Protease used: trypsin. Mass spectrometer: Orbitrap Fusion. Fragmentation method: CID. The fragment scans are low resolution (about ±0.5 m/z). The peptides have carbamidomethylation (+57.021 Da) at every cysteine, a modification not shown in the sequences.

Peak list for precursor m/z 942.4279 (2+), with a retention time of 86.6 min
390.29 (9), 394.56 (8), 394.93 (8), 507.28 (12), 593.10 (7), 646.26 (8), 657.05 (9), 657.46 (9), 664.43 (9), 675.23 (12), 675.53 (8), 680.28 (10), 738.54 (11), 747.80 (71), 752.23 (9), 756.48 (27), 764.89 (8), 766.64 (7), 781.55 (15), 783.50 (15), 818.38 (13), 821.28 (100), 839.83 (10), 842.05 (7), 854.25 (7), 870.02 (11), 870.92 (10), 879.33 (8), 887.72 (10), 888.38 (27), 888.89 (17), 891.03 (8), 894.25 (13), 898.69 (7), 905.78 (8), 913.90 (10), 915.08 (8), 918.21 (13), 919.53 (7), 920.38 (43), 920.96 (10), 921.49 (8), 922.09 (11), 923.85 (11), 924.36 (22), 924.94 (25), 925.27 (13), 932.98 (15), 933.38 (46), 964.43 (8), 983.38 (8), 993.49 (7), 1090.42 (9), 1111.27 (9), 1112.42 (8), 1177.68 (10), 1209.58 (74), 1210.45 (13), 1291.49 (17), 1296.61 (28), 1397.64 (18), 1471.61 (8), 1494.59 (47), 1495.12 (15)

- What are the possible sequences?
  LEFPTSPESEMESSVSK (confidence 0.99)

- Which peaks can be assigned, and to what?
  507.28 [y5], 983.38 [y9], 1209.58 [y11], 1296.61 [y12], 1397.64 [y13], 1494.59 [y14], 747.80 [y14²⁺], 821.28 [y15²⁺], 390.29 [b3], 675.23 [b6], 657.46 [b6-H2O], 933.38 [precursor-H2O²⁺], 1210.45 [y11 13C]